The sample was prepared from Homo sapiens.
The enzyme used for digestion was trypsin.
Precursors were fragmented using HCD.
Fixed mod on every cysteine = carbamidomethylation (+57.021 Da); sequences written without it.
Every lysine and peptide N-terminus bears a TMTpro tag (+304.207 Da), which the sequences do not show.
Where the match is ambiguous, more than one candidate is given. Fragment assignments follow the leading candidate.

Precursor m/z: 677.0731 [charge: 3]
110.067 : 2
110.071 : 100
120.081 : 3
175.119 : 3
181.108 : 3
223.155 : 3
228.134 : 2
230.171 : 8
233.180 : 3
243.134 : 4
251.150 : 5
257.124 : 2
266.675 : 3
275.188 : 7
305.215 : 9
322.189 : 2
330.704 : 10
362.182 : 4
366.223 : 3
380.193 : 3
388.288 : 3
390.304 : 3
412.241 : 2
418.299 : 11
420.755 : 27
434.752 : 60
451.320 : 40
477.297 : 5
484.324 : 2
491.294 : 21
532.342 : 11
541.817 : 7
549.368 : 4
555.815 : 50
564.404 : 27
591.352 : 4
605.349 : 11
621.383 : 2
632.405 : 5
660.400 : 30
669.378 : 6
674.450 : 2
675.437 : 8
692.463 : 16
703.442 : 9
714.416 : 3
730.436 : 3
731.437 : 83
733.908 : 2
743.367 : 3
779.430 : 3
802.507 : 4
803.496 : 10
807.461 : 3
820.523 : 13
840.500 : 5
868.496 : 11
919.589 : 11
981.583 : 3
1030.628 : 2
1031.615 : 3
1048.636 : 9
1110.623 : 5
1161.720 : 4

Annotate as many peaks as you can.
110.071 -> immonium H | 731.437 -> b4 | 434.752 -> b5^2 | 555.815 -> b7^2 | 451.320 -> y1 | 660.400 -> b3 | 564.404 -> y2 | 491.294 -> b6^2 | 692.463 -> y3 | 820.523 -> y4 | 418.299 -> b1 | 532.342 -> b2 | 605.349 -> b8^2 | 868.496 -> b5 | 919.589 -> y5 | 803.496 -> y4-NH3 | 305.215 -> cleaved tag | 703.442 -> a4 | 1048.636 -> y6 | 675.437 -> y3-NH3 | 669.378 -> b9^2 | 251.150 -> internal HL | 632.405 -> a3 | 1110.623 -> b7 | 840.500 -> a5 | 1161.720 -> y7 | 243.134 -> internal LE | 802.507 -> y4-H2O | 362.182 -> internal HLE-H2O | 380.193 -> internal HLE | 223.155 -> internal HL-CO | 981.583 -> b6 | 1031.615 -> y6-NH3 | 714.416 -> b4-NH3 | 390.304 -> a1 | 228.134 -> internal VQ | 674.450 -> y3-H2O | 322.189 -> internal AHL | 1030.628 -> y6-H2O | 257.124 -> internal QQ

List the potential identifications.
LNQAHLEVQQLK
Certainty: 99%
Close rivals: none

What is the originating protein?
Outer dense fiber protein 2 (ODF2, Q5BJF6), residues 522 to 533.

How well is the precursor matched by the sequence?
The m/z calculates to 677.0732, so the error is -0.1 ppm.

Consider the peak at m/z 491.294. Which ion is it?
m/z 491.294 is due to b6^2, that is, the first 6 residues (LNQAHL), charge 2+.